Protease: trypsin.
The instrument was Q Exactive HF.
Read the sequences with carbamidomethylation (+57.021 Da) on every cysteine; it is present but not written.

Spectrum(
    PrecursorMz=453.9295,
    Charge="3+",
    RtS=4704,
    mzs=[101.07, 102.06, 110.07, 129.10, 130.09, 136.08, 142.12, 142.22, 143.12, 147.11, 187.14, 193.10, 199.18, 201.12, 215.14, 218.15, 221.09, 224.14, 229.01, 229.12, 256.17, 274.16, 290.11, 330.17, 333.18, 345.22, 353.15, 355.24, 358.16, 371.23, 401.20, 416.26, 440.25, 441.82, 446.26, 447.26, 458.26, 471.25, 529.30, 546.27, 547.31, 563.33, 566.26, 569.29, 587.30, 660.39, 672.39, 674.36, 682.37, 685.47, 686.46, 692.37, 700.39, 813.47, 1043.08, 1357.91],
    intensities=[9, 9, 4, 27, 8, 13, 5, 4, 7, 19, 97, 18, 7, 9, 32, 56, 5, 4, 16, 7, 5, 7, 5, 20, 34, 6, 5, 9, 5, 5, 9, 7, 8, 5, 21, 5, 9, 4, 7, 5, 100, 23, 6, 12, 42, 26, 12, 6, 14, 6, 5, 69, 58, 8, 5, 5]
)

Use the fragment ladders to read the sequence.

Precursor m/z 453.9295, charge 3+, neutral mass 1358.767 Da.

y series, reading in from the C-terminus, initial value water plus a proton (19.018):
y1 147.11: +128.09 = K
y2 218.15: +71.04 = A
y3 333.18: +115.03 = D
y4 446.26: +113.08 = L/I
y5 547.31: +101.05 = T
y6 660.39: +113.08 = L/I
Remainder from the last y ion to MH+: 699.38 = an unassigned stretch

b series (read from the N-terminus; start 1.007, a proton):
b 458.26: +457.25 = an unassigned stretch
b 587.30: +129.04 = E
b 700.39: +113.09 = L/I
b 813.47: +113.08 = L/I

Result: [457.25]ELLTLDAK, incomplete where a mass is shown. L stands for leucine or isoleucine, which have the same mass.

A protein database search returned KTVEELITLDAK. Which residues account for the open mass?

- KTVE: calculated 457.254, observed 457.25
Calculated mass 1358.766 Da; observed 1358.767 Da.

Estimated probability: 99%
Ion assignments: y5+ at 547.31, b6+ at 700.39, y2+ at 218.15, b5+ at 587.30, y3+ at 333.18, y1-H2O+ at 129.10, y6+ at 660.39, y4+ at 446.26, internal-TVE at 330.17, y1+ at 147.11, b6-H2O+ at 682.37, a6+ at 672.39, b5-H2O+ at 569.29, immonium E at 102.06, b4+ at 458.26, internal-TLDA at 401.20, y2-NH3+ at 201.12, y1-NH3+ at 130.09, b7+ at 813.47, b4-H2O+ at 440.25, y5++ at 274.16, internal-VE at 229.12, y5-H2O+ at 529.30, internal-VEE at 358.16, internal-VEEL at 471.25
Likely interfering peptide: TIEFAIGR, charge 2, m/z 453.76; its peaks: b2+ at 215.14, y3+ at 345.22, y4+ at 416.26, y5+ at 563.33, y6+ at 692.37